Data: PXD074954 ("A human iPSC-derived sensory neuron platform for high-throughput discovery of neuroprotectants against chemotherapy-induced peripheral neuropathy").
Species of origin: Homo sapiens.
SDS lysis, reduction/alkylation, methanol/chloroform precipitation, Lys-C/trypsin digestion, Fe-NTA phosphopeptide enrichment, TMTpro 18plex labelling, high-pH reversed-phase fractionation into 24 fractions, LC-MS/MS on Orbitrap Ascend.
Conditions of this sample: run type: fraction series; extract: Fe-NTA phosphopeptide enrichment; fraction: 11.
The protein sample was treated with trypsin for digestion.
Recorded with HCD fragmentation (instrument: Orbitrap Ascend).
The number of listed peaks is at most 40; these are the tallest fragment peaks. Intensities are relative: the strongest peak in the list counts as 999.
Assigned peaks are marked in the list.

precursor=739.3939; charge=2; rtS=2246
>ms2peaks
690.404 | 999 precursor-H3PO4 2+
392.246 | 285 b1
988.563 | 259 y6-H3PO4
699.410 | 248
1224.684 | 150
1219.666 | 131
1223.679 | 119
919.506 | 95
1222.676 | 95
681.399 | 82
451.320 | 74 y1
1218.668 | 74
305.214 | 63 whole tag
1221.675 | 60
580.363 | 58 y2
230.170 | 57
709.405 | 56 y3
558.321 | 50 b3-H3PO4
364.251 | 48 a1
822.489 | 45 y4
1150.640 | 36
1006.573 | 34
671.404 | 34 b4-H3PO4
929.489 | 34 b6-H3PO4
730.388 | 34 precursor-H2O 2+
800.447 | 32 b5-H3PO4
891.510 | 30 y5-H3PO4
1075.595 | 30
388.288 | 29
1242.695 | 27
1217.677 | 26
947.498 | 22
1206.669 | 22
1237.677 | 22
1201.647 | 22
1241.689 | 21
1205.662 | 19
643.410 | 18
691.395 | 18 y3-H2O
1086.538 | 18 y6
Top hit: (+304.21)-SPS(+79.97)IEEK(+304.21) (confidence 0.99)
PTMs: a TMTpro tag on the N-terminus, phosphorylation on S3 and a TMTpro tag on K7
Formula: C49[13C]14H107N10[15N]4O23P
Share of listed intensity explained: 60%
Backbone bonds with an ion: 5 of 6
Organism: Homo sapiens
Order not shown by the fragments: P2-S3